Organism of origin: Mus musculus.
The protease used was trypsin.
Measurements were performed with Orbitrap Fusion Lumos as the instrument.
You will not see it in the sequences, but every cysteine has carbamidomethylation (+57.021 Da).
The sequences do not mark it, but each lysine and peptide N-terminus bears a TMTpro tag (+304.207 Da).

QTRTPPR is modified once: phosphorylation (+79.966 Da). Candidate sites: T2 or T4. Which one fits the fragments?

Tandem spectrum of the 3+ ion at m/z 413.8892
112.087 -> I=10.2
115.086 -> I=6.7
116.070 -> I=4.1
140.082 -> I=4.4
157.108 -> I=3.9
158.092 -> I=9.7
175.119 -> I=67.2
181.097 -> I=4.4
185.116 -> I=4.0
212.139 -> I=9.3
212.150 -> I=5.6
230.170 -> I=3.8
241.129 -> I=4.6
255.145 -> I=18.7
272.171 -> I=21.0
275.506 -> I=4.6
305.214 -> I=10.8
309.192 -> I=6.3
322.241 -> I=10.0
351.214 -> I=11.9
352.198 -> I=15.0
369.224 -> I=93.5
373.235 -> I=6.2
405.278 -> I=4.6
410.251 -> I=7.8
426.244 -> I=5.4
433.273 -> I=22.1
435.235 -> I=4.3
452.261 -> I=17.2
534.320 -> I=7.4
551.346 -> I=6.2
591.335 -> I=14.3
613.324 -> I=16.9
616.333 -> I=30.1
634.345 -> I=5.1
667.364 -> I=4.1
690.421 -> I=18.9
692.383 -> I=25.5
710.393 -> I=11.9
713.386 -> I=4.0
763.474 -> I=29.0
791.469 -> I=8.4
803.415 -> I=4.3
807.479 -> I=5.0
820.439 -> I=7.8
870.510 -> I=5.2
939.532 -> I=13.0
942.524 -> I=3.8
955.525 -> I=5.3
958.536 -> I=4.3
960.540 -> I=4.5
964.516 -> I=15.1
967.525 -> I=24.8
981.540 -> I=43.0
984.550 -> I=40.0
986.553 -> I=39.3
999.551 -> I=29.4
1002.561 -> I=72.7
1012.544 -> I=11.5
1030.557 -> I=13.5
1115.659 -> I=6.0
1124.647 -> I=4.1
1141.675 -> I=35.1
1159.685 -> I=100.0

Site = T4; peptide = QTRT[+79.9663]PPR. The modification must be on T4, not on T2, to fit b2 at 534.320 and b3 at 690.421.

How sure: 99%
Fragment annotation:
- imm(R-NH3), 112.087
- y1-H2O, 157.108
- y1-NH3, 158.092
- y1, 175.119
- y3++, 185.116
- y2-NH3, 255.145
- y2, 272.171
- tag ion, 305.214
- y3-H2O, 351.214
- y3-NH3, 352.198
- y3, 369.224
- a1, 405.278
- b1, 433.273
- y4-H3PO4, 452.261
- b2, 534.320
- b3, 690.421
- b5-H3PO4, 870.510